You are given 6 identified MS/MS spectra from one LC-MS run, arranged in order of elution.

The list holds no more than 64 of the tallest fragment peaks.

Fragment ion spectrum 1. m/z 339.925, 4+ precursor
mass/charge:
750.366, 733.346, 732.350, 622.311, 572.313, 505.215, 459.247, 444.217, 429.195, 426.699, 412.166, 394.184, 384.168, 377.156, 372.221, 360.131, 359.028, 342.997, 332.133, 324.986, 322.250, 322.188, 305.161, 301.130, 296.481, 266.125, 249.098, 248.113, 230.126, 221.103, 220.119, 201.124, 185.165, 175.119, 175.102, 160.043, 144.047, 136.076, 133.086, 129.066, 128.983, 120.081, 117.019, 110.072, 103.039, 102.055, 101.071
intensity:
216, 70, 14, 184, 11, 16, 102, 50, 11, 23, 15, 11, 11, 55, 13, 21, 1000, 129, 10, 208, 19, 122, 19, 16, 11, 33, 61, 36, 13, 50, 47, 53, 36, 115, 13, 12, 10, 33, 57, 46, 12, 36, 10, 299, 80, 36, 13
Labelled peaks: 175.119 -> y1 +R, 322.188 -> y2 +F, 459.247 -> y3 +H, 230.126 -> y3^2+, 622.311 -> y4 +Y, 750.366 -> y5 +Q, 444.217 -> y6^2+ +H, 296.481 -> y6^3+, 305.161 -> y2-NH3, 733.346 -> y5-NH3, 185.165 -> a2, 394.184 -> internal QHQ, 101.071 -> imm. Q, 102.055 -> imm. E, 110.072 -> imm. H, 120.081 -> imm. F, 136.076 -> imm. Y
Peptide candidates:
  LVEQHQYHFR	0.99
Chemical formula: C62H89N19O16; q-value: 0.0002

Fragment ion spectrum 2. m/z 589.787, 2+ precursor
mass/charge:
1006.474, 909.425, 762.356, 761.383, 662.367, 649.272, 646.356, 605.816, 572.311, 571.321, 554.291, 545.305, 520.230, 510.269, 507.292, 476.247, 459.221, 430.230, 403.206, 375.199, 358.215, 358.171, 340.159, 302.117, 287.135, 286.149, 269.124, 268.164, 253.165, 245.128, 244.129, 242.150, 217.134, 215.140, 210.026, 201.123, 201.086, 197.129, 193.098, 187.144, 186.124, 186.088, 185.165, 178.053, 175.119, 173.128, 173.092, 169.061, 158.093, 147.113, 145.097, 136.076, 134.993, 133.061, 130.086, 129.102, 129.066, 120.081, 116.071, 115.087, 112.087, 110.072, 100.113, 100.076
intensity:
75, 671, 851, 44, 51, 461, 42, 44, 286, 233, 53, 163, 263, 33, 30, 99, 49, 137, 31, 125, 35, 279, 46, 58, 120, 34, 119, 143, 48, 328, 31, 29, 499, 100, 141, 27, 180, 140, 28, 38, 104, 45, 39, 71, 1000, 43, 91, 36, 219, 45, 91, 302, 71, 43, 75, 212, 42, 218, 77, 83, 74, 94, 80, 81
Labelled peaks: 175.119 -> y1 +R, 520.230 -> y5, 649.272 -> y6 +E, 909.425 -> y8 +FI, 1006.474 -> y9 +P, 173.092 -> b2 +AT, 762.356 -> b7, 158.093 -> y1-NH3, 286.149 -> y3-NH3, 145.097 -> a2, 242.150 -> a3, 129.066 -> internal GA, 217.134 -> internal PF-CO, 245.128 -> internal PF, 358.215 -> internal PFI, 112.087 -> imm. R-NH3, 120.081 -> imm. F
Peptide candidates:
  ATPFIECNGAR	0.90

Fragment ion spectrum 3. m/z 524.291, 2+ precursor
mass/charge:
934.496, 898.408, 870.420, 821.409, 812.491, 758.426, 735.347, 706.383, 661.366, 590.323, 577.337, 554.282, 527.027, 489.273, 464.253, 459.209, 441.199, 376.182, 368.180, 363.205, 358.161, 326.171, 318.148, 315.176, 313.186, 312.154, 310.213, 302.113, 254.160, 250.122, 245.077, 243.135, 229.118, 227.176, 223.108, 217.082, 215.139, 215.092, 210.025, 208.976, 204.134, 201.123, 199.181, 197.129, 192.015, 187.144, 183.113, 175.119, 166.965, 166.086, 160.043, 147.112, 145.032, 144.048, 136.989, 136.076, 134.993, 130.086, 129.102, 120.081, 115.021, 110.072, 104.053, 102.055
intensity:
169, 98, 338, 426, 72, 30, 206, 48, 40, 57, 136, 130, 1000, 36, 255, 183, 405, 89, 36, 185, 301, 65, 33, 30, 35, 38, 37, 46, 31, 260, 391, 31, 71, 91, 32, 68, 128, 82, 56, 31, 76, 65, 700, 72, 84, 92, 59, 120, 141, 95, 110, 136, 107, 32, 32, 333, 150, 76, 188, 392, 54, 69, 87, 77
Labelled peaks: 147.112 -> y1 +K, 250.122 -> y2 +C, 363.205 -> y3 +L, 464.253 -> y4 +T, 577.337 -> y5 +L, 706.383 -> y6 +E, 821.409 -> y7 +D, 934.496 -> y8 +L, 227.176 -> b2 +IL, 129.102 -> y1-H2O, 130.086 -> y1-NH3, 199.181 -> a2, 318.148 -> internal TLC, 358.161 -> internal LDE, 459.209 -> internal DELT, 102.055 -> imm. E
Peptide candidates:
  ILDELTLCK	0.90

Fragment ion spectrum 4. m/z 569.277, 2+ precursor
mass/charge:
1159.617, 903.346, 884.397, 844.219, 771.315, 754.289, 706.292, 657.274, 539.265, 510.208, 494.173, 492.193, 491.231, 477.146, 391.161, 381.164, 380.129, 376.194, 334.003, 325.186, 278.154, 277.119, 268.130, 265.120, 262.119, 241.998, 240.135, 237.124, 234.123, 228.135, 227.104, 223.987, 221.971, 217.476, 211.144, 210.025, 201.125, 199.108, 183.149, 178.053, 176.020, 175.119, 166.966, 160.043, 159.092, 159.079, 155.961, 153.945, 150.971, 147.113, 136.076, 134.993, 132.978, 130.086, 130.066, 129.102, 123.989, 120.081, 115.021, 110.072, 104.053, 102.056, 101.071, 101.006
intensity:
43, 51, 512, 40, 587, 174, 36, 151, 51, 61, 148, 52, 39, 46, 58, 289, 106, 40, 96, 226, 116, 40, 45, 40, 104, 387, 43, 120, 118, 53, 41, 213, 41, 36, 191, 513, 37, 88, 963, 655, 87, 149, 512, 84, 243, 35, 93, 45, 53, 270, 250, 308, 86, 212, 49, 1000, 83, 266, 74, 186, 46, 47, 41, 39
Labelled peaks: 147.113 -> y1 +K, 278.154 -> y2 +M, 381.164 -> y3 +C, 510.208 -> y4 +E, 657.274 -> y5 +F, 771.315 -> y6 +N, 884.397 -> y7 +L, 491.231 -> y8^2+ +P, 130.086 -> y1-NH3, 492.193 -> y4-H2O, 754.289 -> y6-NH3, 129.102 -> a2, 325.186 -> internal PLN, 380.129 -> internal FEC, 391.161 -> internal NFE, 494.173 -> internal NFEC, 102.056 -> imm. E, 104.053 -> imm. M, 120.081 -> imm. F
Peptide candidates:
  GVPLNFECMK	0.90

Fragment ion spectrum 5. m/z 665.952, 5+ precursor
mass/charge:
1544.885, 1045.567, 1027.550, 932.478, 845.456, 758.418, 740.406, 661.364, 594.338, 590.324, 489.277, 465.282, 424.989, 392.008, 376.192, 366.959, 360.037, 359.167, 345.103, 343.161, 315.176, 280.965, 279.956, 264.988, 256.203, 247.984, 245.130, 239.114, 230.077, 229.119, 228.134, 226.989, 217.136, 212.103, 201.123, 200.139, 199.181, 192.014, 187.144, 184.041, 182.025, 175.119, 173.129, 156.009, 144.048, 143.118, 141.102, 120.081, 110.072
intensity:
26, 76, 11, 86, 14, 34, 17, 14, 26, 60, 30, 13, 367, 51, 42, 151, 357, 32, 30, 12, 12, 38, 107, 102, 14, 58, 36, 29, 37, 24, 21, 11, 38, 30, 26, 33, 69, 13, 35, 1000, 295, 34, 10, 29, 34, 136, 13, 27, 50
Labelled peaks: 175.119 -> y1 +R, 376.192 -> y3 +NS, 489.277 -> y4 +L, 590.324 -> y5 +T, 661.364 -> y6 +A, 758.418 -> y7 +P, 845.456 -> y8 +S, 932.478 -> y9 +S, 1045.567 -> y10 +L, 465.282 -> b4, 359.167 -> y3-NH3, 740.406 -> y7-H2O, 1027.550 -> y10-H2O, 199.181 -> a2, 110.072 -> imm. H, 120.081 -> imm. F
Peptide candidates:
  IITHPNFNGNTLDNDIM[Oxidation]LIKLSSPATLNSR	0.90
Chemical formula: C144H237N41O47S; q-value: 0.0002; Protein: Trypsin (P00761)

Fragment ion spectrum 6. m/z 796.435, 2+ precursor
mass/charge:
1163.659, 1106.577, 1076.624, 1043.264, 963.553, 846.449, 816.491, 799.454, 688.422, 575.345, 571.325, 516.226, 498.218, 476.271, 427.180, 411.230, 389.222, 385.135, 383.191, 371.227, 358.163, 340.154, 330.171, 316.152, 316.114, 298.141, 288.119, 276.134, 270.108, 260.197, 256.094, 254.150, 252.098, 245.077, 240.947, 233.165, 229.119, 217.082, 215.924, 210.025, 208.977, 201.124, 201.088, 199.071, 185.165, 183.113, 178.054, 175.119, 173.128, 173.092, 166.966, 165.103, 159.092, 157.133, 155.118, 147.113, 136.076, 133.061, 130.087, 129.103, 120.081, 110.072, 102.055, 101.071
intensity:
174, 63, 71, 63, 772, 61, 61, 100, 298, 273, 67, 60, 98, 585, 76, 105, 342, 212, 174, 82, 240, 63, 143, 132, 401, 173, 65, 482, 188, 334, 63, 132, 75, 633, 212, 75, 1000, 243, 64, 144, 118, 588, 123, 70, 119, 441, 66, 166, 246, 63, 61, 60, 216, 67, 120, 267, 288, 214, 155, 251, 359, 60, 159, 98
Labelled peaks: 147.113 -> y1 +K, 260.197 -> y2 +L, 476.271 -> y4 +SE, 575.345 -> y5 +V, 688.422 -> y6 +L, 816.491 -> y7 +Q, 963.553 -> y8 +F, 1076.624 -> y9 +I, 1163.659 -> y10 +S, 229.119 -> b2 +LD, 358.163 -> b3 +E, 516.226 -> b5 +AS, 129.103 -> y1-H2O, 130.087 -> y1-NH3, 371.227 -> y3-H2O, 799.454 -> y7-NH3, 340.154 -> b3-H2O, 498.218 -> b5-H2O, 201.124 -> a2, 330.171 -> a3, 173.092 -> internal EA-CO, 199.071 -> internal SE-H2O, 201.088 -> internal EA, 217.082 -> internal SE, 245.077 -> internal DE, 270.108 -> internal EAS-H2O, 276.134 -> internal FQ, 288.119 -> internal EAS, 298.141 -> internal VSE-H2O, 316.114 -> internal DEA, 316.152 -> internal VSE, 101.071 -> imm. Q, 102.055 -> imm. E, 120.081 -> imm. F
Peptide candidates:
  LDEASIFQLVSELK	0.99
Chemical formula: C72H118N16O24; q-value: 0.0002; Protein: Uncharacterized protein (IscW_ISCW009032, B7Q381)

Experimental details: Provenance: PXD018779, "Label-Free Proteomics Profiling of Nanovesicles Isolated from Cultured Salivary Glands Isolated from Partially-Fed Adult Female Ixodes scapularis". The analysed material came from Ixodes scapularis. Recorded for this sample: material: salivary gland extracellular vesicles; time: partially fed adult female, 24 hours ex vivo culture; medium: L15C300 vesicle-free medium; extract: sucrose gradient vesicle fraction. The digestion used trypsin. Spectra were acquired on Q Exactive HF.